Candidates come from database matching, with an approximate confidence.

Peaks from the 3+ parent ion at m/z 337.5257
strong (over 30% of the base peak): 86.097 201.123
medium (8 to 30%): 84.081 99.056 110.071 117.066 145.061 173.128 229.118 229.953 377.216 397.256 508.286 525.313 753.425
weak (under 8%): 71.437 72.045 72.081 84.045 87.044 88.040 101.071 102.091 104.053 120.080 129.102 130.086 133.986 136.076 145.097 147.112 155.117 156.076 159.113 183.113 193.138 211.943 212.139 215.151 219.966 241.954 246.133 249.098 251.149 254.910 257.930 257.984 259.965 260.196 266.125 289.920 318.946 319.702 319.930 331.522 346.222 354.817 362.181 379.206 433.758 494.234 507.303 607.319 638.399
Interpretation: GSIDIQHLK [0.99]
Mods: none; Monoisotopic mass: 1009.5556 Da; Error: -0.4 ppm; Intensity explained: 74%; Observed mass: 1009.555 Da; Order not shown by the fragments: G1-S2
Explained peaks: 84.045 [imm Q-NH3], 84.081 [imm K-NH3], 86.097 [imm L/I], 88.040 [imm D], 101.071 [imm Q], 110.071 [imm H], 117.066 [a2+], 129.102 [y1-H2O+], 130.086 [y1-NH3+], 145.061 [b2+], 147.112 [y1+], 173.128 [int(SI-CO)], 183.113 [int(SI-H2O)], 201.123 [int(SI)], 229.118 [int(ID)], 251.149 [int(HL)], 260.196 [y2+], 266.125 [int(QH)], 319.702 [y5++], 331.522 [precursor-H2O+++], 377.216 [y6++], 379.206 [int(IQH)], 397.256 [y3+], 433.758 [y7++], 494.234 [int(DIQH)], 507.303 [y4-H2O+], 508.286 [y4-NH3+], 525.313 [y4+], 638.399 [y5+], 753.425 [y6+]

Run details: Material from Homo sapiens was analysed. The sample: material: kidney tumour tissue; clinical group: renal cell carcinoma; extract: HLA class I immunopeptides (W6/32 immunoprecipitation); fraction: 1. The experiment did not involve protease digestion of the sample. Acquisition instrument: Q Exactive HF.